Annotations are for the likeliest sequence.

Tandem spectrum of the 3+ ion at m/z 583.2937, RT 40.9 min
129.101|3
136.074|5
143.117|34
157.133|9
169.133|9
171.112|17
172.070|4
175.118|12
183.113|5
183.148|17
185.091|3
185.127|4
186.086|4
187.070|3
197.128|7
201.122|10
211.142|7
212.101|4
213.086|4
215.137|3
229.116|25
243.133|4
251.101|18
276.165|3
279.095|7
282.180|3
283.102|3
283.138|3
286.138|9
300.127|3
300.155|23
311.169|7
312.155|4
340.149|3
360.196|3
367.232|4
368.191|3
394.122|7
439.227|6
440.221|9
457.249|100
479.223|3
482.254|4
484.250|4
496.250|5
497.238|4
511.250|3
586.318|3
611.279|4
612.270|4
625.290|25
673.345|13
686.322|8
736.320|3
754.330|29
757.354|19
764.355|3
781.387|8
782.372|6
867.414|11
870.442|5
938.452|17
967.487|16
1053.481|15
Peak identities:
ion	m/z
a2	143.117
internal LA-CO	157.133
internal PV-CO	169.133
b2	171.112
internal NG	172.070
y1	175.118
internal PL-CO	183.148
internal DP-CO	185.091
internal LA	185.127
internal GQ	186.086
internal PV	197.128
internal PL	211.142
internal DP	213.086
internal PLA	282.180
internal GQP	283.138
b3	286.138
internal NGQ	300.127
internal PVN	311.169
internal VDP	312.155
y3	360.196
internal PVNG	368.191
y4-NH3	440.221
y4	457.249
b5	482.254
y9^2	484.250
internal PVNGQ	496.250
internal PLAND	511.250
y12-NH3^2	625.290
y6	686.322
y7	757.354
b8-NH3	764.355
b8	781.387
y8	870.442
y9	967.487
Ranked matches:
* AVDPVNGQPLANDPGQR (confident, 99%)
Precursor mass error: -3.2 ppm
Bonds covered: 10 of 16
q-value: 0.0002
From protein: Uncharacterized protein (NITMOv2_3924, A0A0K2GHH2)
Protein positions: 39-55
Precursor neutral mass: 1746.859 Da
Residues the ladder does not order: A1-V2, P4-V5, N6-Q8, N12-D13, G15-Q16
Apparently also in the isolation window: IDALEGEYTR, charge 2, m/z 583.79; its peaks: b2 229.116, y2 276.165, b3 300.155, y3 439.227, y6 754.330, y7 867.414, y8 938.452, y9 1053.481

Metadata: The sample was taken from Nitrospira moscoviensis. Recorded for this sample: run type: fraction series; strain: M-1; genome: NZ_CP011801.1; material: cells; medium: NOB mineral salts medium with nitrite; setting: membrane bioreactor, steady state; extract: soluble protein fraction, high pH reversed-phase fractionated; fraction: high pH fraction 2. Proteins were proteolysed with trypsin. The mass spectrometer was Q Exactive.